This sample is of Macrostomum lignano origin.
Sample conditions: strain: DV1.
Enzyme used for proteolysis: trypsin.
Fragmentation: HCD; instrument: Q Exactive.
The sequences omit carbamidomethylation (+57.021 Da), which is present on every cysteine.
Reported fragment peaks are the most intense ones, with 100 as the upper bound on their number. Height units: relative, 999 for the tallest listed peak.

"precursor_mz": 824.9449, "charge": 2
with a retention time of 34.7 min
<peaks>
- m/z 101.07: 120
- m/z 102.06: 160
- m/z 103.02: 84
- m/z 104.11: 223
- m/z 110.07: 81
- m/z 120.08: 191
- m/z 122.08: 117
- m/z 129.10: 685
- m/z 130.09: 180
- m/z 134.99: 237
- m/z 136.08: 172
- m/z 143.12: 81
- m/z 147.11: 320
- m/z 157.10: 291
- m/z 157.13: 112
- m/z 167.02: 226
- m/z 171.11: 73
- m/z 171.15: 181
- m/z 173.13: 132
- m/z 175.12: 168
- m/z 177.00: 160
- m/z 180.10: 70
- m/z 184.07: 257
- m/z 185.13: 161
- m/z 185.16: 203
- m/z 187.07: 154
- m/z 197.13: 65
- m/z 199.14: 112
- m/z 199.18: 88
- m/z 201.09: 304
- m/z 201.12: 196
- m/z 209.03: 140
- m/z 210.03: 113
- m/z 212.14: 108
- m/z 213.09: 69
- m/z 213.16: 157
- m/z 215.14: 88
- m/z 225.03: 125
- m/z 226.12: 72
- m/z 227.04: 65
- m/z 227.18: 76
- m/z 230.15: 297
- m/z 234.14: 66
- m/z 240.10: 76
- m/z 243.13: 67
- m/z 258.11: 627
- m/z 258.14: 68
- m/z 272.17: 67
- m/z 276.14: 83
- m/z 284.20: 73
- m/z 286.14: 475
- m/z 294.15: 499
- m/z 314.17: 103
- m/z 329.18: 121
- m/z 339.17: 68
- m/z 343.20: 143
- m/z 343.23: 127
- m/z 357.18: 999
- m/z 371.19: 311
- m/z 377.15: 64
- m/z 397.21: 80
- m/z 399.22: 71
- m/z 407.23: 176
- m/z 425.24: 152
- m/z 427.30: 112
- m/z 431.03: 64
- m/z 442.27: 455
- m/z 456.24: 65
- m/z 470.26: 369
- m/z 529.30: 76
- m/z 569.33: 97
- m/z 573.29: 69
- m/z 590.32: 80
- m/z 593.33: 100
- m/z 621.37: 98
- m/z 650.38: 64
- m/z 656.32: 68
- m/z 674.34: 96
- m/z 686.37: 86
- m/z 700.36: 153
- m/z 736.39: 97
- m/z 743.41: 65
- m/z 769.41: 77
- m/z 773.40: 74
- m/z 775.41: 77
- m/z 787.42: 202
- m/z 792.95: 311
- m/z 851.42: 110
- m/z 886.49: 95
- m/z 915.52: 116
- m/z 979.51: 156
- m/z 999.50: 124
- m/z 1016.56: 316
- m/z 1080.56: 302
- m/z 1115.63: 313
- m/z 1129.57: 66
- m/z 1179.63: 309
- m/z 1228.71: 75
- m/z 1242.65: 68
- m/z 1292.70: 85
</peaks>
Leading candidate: VGEAIVTKDDTLLM[+15.9949]K - 0.99
Modifications: oxidation on M14
Elemental formula: C71H125N17O25S
Theoretical neutral mass: 1647.8753 Da
Backbone bonds with an ion: 14 of 14
Measured neutral mass: 1647.875 Da
Explained peaks: imm(E) 102.06; a2 129.10; y1-NH3 130.09; y1 147.11; b2 157.10; y2-CH4SO 230.15; int(GEA-H2O) 240.10; int(GEA) 258.11; a3 258.14; y2-H2O 276.14; int(AIV) 284.20; b3 286.14; y2 294.15; int(EAI) 314.17; a4 329.18; b4-H2O 339.17; y3-CH4SO 343.23; b4 357.18; int(GEAI) 371.19; y3 407.23; a5 442.27; b5 470.26; b6 569.33; y10^2 590.32; y5 621.37; y6 736.39; y14-CH4SO^2 743.41; y14^2 775.41; y7-CH4SO 787.42; prec-CH4SO^2 792.95; y7 851.42; y8-CH4SO 915.52; y8 979.51; y9-CH4SO 1016.56; y9 1080.56; y10-CH4SO 1115.63; b11 1129.57; y10 1179.63; y11-CH4SO 1228.71; b12 1242.65; y11 1292.70